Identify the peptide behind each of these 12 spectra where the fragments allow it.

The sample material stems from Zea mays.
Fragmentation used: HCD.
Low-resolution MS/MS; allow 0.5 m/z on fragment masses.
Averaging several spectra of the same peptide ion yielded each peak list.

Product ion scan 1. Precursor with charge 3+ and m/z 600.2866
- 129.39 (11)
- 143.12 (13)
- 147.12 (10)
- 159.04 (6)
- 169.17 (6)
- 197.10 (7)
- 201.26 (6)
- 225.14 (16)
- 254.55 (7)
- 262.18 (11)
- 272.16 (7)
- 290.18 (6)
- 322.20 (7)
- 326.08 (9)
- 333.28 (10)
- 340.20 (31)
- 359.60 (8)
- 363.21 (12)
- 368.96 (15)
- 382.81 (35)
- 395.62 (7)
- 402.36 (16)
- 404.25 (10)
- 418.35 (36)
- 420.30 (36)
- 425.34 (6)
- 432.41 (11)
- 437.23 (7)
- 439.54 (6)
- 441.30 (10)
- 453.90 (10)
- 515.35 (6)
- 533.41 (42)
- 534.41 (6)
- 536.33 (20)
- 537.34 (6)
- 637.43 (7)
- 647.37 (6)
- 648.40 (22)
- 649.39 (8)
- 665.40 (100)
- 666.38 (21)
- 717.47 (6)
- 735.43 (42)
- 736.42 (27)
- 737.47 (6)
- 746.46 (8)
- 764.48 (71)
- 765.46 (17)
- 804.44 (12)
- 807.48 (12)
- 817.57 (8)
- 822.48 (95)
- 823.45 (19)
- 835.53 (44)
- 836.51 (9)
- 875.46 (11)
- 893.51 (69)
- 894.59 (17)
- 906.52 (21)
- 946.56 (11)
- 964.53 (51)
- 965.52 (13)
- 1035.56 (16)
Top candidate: SHDPVEVAAASSDIGTDK, confident
Calculated mass: 1797.8381 Da
Marked peaks: 147.12 is y1+ | 197.10 is a2+ | 225.14 is b2+ | 262.18 is y2+ | 322.20 is b3-H2O+ | 333.28 is b6++ | 340.20 is b3+ | 363.21 is y3+ | 382.81 is b7++ | 402.36 is y4-H2O+ | 418.35 is b8++ | 420.30 is y4+ | 437.23 is b4+ | 453.90 is b9++ | 515.35 is y5-H2O+ | 533.41 is y5+ | 534.41 is y5+ isotope | 536.33 is b5+ | 537.34 is b5+ isotope | 637.43 is a6+ | 647.37 is b6-H2O+ | 648.40 is y6+ | 649.39 is y6+ isotope | 665.40 is b6+ | 666.38 is b6+ isotope | 717.47 is y7-H2O+ | 735.43 is y7+ | 746.46 is b7-H2O+ | 764.48 is b7+ | 765.46 is b7+ isotope | 804.44 is y8-H2O+ | 807.48 is a8+ | 817.57 is b8-H2O+ | 822.48 is y8+ | 823.45 is y8+ isotope | 835.53 is b8+ | 836.51 is b8+ isotope | 875.46 is y9-H2O+ | 893.51 is y9+ | 894.59 is y9+ isotope | 906.52 is b9+ | 946.56 is y10-H2O+ | 964.53 is y10+ | 965.52 is y10+ isotope | 1035.56 is y11+

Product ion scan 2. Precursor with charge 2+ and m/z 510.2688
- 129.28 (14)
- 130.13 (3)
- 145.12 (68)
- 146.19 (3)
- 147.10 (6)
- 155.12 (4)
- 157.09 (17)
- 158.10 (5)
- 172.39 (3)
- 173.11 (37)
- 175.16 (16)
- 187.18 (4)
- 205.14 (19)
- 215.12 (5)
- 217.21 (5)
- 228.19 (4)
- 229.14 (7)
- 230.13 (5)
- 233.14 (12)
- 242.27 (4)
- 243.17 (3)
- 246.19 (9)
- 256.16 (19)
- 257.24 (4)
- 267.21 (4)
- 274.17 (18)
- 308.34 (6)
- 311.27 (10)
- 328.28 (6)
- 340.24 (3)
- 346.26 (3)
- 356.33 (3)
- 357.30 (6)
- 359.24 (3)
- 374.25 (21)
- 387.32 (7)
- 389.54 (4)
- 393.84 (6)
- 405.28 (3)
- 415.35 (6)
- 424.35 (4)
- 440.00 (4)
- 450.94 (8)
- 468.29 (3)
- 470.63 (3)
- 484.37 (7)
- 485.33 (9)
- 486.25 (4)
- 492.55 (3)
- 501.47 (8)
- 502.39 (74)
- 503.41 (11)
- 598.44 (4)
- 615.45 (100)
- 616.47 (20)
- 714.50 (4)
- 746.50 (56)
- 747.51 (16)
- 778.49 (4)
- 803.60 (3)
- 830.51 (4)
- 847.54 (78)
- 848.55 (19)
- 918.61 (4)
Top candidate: TATMIQQAR, confident
Calculated mass: 1018.5230 Da
Marked peaks: 145.12 is a2+ | 155.12 is b2-H2O+ | 157.09 is y1-H2O+ | 173.11 is b2+ | 175.16 is y1+ | 228.19 is y2-H2O+ | 229.14 is y2-NH3+ | 246.19 is y2+ or a3+ | 256.16 is b3-H2O+ | 274.17 is b3+ | 356.33 is y3-H2O+ | 357.30 is y3-NH3+ | 374.25 is y3+ | 405.28 is b4+ | 424.35 is y7++ | 485.33 is y4-NH3+ | 486.25 is y4-NH3+ isotope | 502.39 is y4+ | 503.41 is y4+ isotope | 598.44 is y5-NH3+ | 615.45 is y5+ | 616.47 is y5+ isotope | 746.50 is y6+ | 747.51 is y6+ isotope | 830.51 is y7-NH3+ | 847.54 is y7+ | 848.55 is y7+ isotope | 918.61 is y8+

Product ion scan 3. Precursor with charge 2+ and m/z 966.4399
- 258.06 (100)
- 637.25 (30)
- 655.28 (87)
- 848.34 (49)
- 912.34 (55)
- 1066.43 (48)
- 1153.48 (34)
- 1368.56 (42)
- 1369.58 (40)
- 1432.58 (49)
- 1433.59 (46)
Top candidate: SVAEITNSAFEPSSM(ox)M(ox)AK, tentative
Marked peaks: 258.06 is b3+ | 912.34 is y8+ | 1432.58 is y13+ | 1433.59 is y13+ isotope

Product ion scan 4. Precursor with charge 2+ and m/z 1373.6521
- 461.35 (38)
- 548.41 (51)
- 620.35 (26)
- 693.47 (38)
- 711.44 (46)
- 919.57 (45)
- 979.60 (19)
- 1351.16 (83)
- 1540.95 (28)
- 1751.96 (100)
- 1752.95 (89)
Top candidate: TMEWYVANPDYWGDVSGALLPHPK, tentative
Marked peaks: 461.35 is y4-NH3+ | 548.41 is b4+ | 693.47 is b5-H2O+ | 711.44 is b5+ | 919.57 is y9+ | 1751.96 is y16+ | 1752.95 is y16+ isotope

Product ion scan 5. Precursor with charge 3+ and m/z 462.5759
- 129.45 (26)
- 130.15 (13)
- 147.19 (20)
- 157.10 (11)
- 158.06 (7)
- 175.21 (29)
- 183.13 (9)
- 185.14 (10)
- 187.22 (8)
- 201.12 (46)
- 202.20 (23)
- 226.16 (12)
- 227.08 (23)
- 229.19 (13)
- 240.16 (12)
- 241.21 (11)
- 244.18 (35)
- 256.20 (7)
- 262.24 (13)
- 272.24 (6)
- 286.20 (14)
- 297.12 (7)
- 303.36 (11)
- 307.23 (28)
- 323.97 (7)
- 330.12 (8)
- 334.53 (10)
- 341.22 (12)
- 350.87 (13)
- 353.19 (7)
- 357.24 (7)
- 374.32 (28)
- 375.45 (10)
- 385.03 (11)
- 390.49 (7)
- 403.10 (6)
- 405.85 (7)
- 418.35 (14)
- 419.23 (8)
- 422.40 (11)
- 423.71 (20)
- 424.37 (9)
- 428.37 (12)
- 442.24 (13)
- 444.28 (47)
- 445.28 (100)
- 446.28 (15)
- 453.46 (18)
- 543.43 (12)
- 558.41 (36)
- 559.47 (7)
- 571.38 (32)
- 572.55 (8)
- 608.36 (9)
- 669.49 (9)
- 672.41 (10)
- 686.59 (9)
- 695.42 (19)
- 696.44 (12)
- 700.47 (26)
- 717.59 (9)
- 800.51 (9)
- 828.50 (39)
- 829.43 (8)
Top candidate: SRPTEEQLAAQR, confident
Calculated mass: 1384.7059 Da
Marked peaks: 175.21 is y1+ | 244.18 is b2+ | 286.20 is y2-NH3+ or b5++ | 303.36 is y2+ | 341.22 is b3+ | 350.87 is b6++ | 357.24 is y3-NH3+ | 374.32 is y3+ | 375.45 is y3+ isotope | 405.85 is b7-H2O++ | 442.24 is b4+ | 445.28 is y4+ | 446.28 is y4+ isotope | 558.41 is y5+ | 559.47 is y5+ isotope | 571.38 is b5+ | 572.55 is b5+ isotope | 669.49 is y6-NH3+ | 686.59 is y6+ | 700.47 is b6+ | 828.50 is b7+ | 829.43 is b7+ isotope

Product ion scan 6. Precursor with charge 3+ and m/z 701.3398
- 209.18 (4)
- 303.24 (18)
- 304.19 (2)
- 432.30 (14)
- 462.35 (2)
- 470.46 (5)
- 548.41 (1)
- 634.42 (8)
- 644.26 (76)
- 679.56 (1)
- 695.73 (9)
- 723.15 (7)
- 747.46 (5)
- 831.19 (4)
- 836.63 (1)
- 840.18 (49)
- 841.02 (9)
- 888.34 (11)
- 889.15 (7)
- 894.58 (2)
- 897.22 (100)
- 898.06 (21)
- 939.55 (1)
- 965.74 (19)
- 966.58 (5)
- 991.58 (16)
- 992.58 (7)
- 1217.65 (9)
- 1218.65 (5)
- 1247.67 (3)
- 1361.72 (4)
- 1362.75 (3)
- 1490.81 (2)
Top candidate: TAHNSFARPEPFISDEQR, confident
Calculated mass: 2100.9977 Da
Marked peaks: 303.24 is y2+ | 432.30 is y3+ | 634.42 is y5+ | 644.26 is y16+++ | 695.73 is precursor-H2O+++ | 723.15 is y12++ | 747.46 is y6+ | 831.19 is y14-H2O++ | 840.18 is y14++ | 888.34 is y15-H2O++ or y15-NH3++ | 894.58 is y7+ | 897.22 is y15++ | 965.74 is y16++ | 991.58 is y8+ | 992.58 is y8+ isotope | 1217.65 is y10+ | 1218.65 is y10+ isotope

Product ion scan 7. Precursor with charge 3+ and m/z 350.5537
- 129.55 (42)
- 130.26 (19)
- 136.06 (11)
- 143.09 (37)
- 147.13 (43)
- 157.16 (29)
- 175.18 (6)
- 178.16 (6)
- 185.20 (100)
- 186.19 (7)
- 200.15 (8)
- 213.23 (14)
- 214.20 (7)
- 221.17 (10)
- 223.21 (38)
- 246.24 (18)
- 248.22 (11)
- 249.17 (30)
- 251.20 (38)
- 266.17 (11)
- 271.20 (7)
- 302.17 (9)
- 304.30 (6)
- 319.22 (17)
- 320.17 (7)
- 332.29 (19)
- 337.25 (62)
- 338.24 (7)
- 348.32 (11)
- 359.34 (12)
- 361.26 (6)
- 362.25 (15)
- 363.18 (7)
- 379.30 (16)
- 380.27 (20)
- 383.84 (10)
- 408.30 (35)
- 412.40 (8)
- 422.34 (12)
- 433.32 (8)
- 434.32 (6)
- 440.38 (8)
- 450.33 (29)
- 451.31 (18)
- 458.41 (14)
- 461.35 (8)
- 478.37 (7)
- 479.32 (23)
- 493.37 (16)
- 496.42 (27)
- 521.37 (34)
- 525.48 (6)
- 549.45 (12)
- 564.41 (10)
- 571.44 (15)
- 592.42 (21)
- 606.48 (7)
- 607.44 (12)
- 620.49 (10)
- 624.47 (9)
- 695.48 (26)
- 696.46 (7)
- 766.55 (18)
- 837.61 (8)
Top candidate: VLAAAQHIVK, confident
Calculated mass: 1048.6393 Da
Marked peaks: 147.13 is y1+ | 185.20 is a2+ | 213.23 is b2+ | 246.24 is y2+ | 337.25 is b4-H2O+ or b7-H2O++ | 348.32 is y6++ | 359.34 is y3+ | 383.84 is y7++ | 408.30 is b5-H2O+ | 478.37 is y4-H2O+ | 479.32 is y4-NH3+ | 496.42 is y4+ | 607.44 is y5-NH3+ | 624.47 is y5+ | 695.48 is y6+ | 696.46 is y6+ isotope | 766.55 is y7+ | 837.61 is y8+

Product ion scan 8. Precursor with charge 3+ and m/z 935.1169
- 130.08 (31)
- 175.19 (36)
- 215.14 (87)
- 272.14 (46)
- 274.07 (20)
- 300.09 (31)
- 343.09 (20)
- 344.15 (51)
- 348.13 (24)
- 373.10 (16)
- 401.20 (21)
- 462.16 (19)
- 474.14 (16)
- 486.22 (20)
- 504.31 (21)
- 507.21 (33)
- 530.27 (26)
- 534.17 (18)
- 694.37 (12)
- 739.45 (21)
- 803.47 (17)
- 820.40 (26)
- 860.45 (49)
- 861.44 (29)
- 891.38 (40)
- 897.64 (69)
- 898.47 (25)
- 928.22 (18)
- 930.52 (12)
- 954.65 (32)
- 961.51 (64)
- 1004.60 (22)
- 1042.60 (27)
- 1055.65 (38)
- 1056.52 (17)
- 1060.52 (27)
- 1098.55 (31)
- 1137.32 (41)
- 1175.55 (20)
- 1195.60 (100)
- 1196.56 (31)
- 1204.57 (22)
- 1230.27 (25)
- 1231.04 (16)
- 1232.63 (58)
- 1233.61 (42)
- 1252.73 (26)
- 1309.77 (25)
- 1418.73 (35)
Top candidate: TIEWYTTN(deam)PDYWGDVTGALLPHPR, confident
Calculated mass: 2802.3289 Da
Marked peaks: 175.19 is y1+ | 215.14 is b2+ | 272.14 is y2+ | 344.15 is b3+ | 530.27 is b4+ | 803.47 is y7+ | 860.45 is y8+ | 861.44 is y8+ isotope | 897.64 is y16++ | 954.65 is y17++ | 961.51 is y9+ | 1042.60 is y10-H2O+ | 1060.52 is y10+ | 1137.32 is y20++ | 1175.55 is y11+ | 1204.57 is b10-H2O+ | 1232.63 is y12+ | 1233.61 is y12+ isotope | 1418.73 is y13+

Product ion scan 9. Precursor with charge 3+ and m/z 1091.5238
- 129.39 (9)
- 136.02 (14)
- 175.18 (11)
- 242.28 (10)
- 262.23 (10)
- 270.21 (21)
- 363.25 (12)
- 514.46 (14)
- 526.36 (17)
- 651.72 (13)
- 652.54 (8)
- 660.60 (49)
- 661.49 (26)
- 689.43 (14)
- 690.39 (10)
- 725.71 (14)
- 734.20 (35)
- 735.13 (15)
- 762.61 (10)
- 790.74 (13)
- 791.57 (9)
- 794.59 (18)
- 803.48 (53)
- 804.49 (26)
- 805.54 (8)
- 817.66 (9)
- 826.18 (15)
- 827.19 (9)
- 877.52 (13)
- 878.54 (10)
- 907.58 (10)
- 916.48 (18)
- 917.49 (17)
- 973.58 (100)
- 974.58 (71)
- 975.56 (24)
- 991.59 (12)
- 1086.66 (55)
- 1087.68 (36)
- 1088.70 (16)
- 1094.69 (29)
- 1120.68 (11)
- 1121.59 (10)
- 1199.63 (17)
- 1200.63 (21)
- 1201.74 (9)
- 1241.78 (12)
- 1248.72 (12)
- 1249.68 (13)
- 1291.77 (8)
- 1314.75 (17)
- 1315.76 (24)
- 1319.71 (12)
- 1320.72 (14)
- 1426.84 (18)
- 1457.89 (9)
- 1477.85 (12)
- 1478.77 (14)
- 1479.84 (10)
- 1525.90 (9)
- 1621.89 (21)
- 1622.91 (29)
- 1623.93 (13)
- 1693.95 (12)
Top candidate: RLPFFTDNEQ(deam)AM(ox)LAGSYDILGINYYTSR, leaning / RLPFFTDN(deam)EQAM(ox)LAGSYDILGINYYTSR, doubtful / RLPFFTDNEQAM(ox)LAGSYDILGIN(deam)YYTSR, doubtful
Marked peaks (best match): 175.18 is y1+ | 242.28 is a2+ | 262.23 is y2+ | 270.21 is b2+ | 363.25 is y3+ | 514.46 is b4+ | 526.36 is y4+ | 689.43 is y5+ | 734.20 is b12++ | 762.61 is b6+ | 803.48 is y6+ | 804.49 is y6+ isotope | 817.66 is b14-H2O++ | 877.52 is b7+ | 916.48 is y7+ | 973.58 is y8+ | 974.58 is y8+ isotope | 991.59 is b8+ | 1086.66 is y9+ | 1087.68 is y9+ isotope | 1120.68 is b9+ | 1199.63 is y10+ | 1249.68 is b10+ | 1314.75 is y11+ | 1320.72 is b11+ | 1477.85 is y12+ | 1621.89 is y14+

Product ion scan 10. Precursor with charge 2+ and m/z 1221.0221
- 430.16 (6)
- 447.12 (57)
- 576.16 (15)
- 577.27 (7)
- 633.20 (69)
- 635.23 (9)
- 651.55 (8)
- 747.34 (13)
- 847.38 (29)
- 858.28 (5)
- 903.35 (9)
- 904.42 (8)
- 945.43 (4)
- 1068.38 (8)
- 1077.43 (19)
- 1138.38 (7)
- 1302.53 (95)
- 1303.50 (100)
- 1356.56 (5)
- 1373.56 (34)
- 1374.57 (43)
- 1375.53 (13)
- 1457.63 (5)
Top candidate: SSLNDSTNTM(ox)APQ(deam)DDTLGEGQSR, tentative / SSLN(deam)DSTNTM(ox)APQDDTLGEGQSR, doubtful / SSLNDSTN(deam)TM(ox)APQDDTLGEGQSR, doubtful
Marked peaks (best match): 430.16 is y4-NH3+ | 447.12 is y4+ | 576.16 is y5+ | 577.27 is y5+ isotope | 633.20 is y6+ | 847.38 is y8+ | 903.35 is b9-NH3+ | 945.43 is y9-NH3+ | 1068.38 is y20-H2O++ | 1077.43 is y10+ | 1138.38 is b11+ | 1303.50 is y12+ | 1356.56 is y13-H2O+ | 1374.57 is y13+ | 1375.53 is y13+ isotope

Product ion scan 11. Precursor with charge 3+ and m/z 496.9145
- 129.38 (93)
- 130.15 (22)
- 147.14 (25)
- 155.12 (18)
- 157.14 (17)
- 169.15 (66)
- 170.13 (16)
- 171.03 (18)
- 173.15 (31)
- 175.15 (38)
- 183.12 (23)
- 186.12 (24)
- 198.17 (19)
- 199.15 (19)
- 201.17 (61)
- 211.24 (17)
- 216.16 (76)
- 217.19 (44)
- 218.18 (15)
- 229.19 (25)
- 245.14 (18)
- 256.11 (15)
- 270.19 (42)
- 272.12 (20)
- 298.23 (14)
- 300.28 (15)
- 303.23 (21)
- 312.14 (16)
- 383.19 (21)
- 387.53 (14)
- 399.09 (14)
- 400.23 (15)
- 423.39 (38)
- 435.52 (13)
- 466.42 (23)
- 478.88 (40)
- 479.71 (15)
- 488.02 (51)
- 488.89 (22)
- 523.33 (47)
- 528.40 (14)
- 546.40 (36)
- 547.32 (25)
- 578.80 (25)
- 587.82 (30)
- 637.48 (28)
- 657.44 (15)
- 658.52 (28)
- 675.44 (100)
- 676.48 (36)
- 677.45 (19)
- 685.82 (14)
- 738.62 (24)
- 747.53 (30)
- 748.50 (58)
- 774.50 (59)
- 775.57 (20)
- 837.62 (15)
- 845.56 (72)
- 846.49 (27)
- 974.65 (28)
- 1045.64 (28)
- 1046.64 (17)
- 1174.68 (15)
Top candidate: TNVEAEAVENERK, confident
Calculated mass: 1487.7216 Da
Marked peaks: 147.14 is y1+ | 198.17 is b2-H2O+ | 216.16 is b2+ | 298.23 is b3-NH3+ | 303.23 is y2+ | 423.39 is y7++ | 488.02 is y8++ | 523.33 is y9++ | 528.40 is y4-H2O+ | 546.40 is y4+ | 587.82 is y10++ | 637.48 is y11++ | 657.44 is y5-H2O+ | 675.44 is y5+ | 676.48 is y5+ isotope | 774.50 is y6+ | 775.57 is y6+ isotope | 845.56 is y7+ | 846.49 is y7+ isotope | 974.65 is y8+ | 1045.64 is y9+ | 1046.64 is y9+ isotope | 1174.68 is y10+

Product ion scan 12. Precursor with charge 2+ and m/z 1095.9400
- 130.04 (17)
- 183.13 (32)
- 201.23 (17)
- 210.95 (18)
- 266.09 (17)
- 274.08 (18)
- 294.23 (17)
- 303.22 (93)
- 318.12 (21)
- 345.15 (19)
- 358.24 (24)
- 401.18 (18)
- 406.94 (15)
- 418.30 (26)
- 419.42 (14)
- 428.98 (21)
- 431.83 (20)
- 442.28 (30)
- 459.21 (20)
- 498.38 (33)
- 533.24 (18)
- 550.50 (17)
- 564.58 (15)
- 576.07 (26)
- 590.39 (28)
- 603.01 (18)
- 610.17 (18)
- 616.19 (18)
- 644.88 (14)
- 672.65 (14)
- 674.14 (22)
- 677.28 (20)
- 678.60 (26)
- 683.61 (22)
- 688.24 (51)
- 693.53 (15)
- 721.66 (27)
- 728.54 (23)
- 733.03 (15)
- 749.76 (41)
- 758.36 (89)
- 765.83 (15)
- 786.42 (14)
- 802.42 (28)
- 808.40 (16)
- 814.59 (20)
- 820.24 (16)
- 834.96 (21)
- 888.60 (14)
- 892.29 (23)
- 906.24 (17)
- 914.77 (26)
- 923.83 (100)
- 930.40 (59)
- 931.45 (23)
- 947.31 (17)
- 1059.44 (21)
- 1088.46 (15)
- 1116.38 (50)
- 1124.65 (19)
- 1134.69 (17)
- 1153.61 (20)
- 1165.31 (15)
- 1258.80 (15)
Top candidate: SGEAPIM(ox)EEDGEGDAPGDDAGR, confident
Calculated mass: 2189.8655 Da
Marked peaks: 274.08 is b3+ | 303.22 is y3+ | 345.15 is b4+ | 401.18 is y4-NH3+ | 418.30 is y4+ | 442.28 is b5+ | 533.24 is y5+ | 590.39 is y6+ | 758.36 is y8+ | 923.83 is y18++ | 930.40 is y10+ | 931.45 is y10+ isotope | 1059.44 is y11+ | 1116.38 is y12+